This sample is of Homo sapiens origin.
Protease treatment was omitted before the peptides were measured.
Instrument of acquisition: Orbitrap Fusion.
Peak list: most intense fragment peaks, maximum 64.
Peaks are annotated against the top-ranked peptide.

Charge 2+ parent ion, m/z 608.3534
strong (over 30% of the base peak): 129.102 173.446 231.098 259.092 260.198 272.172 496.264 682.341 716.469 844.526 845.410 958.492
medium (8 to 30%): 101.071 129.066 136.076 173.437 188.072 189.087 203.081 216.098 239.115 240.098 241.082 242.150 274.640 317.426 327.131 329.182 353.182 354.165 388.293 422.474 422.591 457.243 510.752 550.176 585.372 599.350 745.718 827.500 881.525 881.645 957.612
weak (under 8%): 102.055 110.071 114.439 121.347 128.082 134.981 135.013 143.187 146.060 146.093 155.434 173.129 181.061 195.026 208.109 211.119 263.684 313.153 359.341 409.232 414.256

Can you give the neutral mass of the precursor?
1214.692 Da [(m/z − 1.00728) × 2].

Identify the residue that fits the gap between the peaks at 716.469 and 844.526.
It works out to 128.057, which fits glutamine (Q) (residue mass 128.059).

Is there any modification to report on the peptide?
Negative.

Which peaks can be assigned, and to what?
ion	m/z
y2 +KI	260.198
y3 +K	388.293
y6 +SQI	716.469
y7 +Q	844.526
y8 +L	957.612
b2 +EE	259.092
y7-17	827.500
y7-17^2	414.256
b2-18	241.082
b3-18	354.165
a1	102.055
a2	231.098
p-18^2	599.350
internal-LQS	329.182
internal-LQSQ	457.243
imm Q	101.071

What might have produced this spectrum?
EELQSQIKKI (prob. 99%)

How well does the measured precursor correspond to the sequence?
The expected m/z is 608.3508, making the error +4.3 ppm.

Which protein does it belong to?
Claspin (CLSPN, Q9HAW4), residues 1092 to 1101.

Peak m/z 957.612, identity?
m/z 957.612: y8, the last 8 residues (LQSQIKKI), charge 1+.